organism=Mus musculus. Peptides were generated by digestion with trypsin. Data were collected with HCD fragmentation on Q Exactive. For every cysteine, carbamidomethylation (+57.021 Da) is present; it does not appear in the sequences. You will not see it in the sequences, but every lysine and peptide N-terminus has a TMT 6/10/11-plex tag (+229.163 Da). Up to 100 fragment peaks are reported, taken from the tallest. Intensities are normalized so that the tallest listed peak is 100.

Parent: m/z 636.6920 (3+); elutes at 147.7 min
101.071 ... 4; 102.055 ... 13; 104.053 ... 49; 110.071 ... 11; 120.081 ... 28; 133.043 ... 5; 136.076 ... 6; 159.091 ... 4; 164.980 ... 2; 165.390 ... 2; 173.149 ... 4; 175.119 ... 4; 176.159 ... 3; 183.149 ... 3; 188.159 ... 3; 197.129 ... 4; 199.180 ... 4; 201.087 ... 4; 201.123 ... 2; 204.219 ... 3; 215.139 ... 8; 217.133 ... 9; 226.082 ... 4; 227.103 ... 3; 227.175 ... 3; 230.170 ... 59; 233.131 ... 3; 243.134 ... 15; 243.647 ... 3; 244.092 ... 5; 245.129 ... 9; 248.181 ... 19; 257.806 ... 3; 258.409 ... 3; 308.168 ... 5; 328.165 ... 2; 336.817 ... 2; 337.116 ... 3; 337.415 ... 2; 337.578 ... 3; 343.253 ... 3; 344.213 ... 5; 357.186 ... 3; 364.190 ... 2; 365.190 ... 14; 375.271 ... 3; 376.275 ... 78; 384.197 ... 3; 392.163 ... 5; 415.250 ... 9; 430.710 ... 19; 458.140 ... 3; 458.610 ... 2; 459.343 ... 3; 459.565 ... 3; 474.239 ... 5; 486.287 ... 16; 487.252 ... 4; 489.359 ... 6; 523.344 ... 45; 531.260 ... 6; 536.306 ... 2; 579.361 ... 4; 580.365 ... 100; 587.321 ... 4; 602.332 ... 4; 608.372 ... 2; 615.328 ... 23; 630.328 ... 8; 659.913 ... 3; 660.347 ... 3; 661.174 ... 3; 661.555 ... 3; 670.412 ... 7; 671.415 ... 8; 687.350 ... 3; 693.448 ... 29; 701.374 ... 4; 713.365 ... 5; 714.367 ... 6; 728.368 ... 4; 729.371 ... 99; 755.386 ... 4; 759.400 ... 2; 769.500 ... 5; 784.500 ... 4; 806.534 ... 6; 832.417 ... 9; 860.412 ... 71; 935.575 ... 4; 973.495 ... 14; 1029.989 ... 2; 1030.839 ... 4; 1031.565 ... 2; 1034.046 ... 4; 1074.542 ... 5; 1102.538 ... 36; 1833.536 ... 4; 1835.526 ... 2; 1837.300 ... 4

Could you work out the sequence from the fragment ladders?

The neutral mass calculated from the precursor m/z 636.6920 and charge 3+ is 1907.054 Da.

y series, read from the C-terminus, starting from water plus a proton (19.018):
y1 376.275: +357.257 = K(+229.16)
y2 523.344: +147.069 = F
y3 580.365: +57.021 = G
y4 693.448: +113.083 = L/I
y5 806.534: +113.086 = L/I
y6 935.575: +129.041 = E
Mass difference, last y ion to MH+: 972.49 = residues not identified by this step

Reading from the N-terminal end, the b series starts at a proton (1.007):
b1 344.213: +343.206 = N with the terminal +229.16
b2 415.250: +71.037 = A
b3 486.287: +71.037 = A
b4 615.328: +129.041 = E
b5 729.371: +114.043 = N
b6 860.412: +131.041 = M
b7 973.495: +113.083 = L/I
b8 1102.538: +129.043 = E

Record: peptide NAAENMLEILGFK, matched; mass 1907.059 Da, calculated. The mass differences alone cannot distinguish L from I.

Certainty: 99%
Fragment matches: Imm-E 102.055; Imm-M 104.053; Imm-F 120.081; int IL-CO 199.180; int AE 201.087; int LE-CO 215.139; int EN-H2O 226.082; int IL 227.175; cleaved tag 230.170; int LE 243.134; int EN 244.092; b1 344.213; y1 376.275; b2 415.250; b3 486.287; y2 523.344; y3 580.365; b4 615.328; y4 693.448; a5 701.374; b5 729.371; y5 806.534; a6 832.417; b6 860.412; y6 935.575; b7 973.495; a8 1074.542; b8 1102.538